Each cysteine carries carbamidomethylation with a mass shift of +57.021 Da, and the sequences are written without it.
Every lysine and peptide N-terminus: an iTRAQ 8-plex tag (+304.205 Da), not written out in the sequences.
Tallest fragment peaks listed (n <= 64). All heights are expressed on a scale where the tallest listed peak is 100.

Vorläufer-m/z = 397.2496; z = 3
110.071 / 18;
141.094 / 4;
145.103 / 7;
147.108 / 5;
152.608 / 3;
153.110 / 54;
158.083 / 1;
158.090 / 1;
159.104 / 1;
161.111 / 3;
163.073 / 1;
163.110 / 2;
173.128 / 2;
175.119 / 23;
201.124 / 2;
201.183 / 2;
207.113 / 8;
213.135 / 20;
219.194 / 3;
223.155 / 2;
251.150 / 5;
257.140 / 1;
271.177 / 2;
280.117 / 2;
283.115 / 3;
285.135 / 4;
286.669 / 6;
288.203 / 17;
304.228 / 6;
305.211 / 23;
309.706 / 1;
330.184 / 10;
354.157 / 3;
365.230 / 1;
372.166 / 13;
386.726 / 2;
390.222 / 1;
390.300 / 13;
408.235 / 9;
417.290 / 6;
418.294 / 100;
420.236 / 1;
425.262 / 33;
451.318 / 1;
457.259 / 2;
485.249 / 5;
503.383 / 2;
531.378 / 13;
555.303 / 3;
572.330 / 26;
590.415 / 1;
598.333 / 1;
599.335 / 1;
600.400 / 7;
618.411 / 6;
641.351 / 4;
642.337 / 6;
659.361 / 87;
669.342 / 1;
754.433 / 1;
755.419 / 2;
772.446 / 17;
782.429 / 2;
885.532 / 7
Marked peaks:
mz,ion
175.119,y1
288.203,y2
425.262,y3
213.135,y3++
572.330,y4
286.669,y4++
659.361,y5
330.184,y5++
772.446,y6
386.726,y6++
418.294,b1
531.378,b2
618.411,b3
158.090,y1-NH3
271.177,y2-NH3
408.235,y3-NH3
555.303,y4-NH3
641.351,y5-H2O
642.337,y5-NH3
754.433,y6-H2O
755.419,y6-NH3
600.400,b3-H2O
390.300,a1
503.383,a2
590.415,a3
173.128,IS-CO internal
201.124,IS internal
223.155,HL-CO internal
251.150,HL internal
257.140,FH-CO internal
285.135,FH internal
354.157,SFH-H2O internal
372.166,SFH internal
485.249,ISFH internal
110.071,Imm-H
305.211,whole tag
Match: LISFHLR (0.99)
Mods: only the fixed ones | Molecular formula: C49[13C]7H92N15[15N]O12 | Cleavages seen: 6 of 6 | From protein: NAD(P)-binding domain-containing protein (PHATR_44077, B5Y5A0) | Residues: 136-142 | Protein's organism: Phaeodactylum tricornutum | Neutral mass: 1188.727 Da | Stretches of unproven order: none

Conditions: This sample is of Phaeodactylum tricornutum origin. Sample details: material: cells. Digestion: trypsin. Run on LTQ Orbitrap Velos.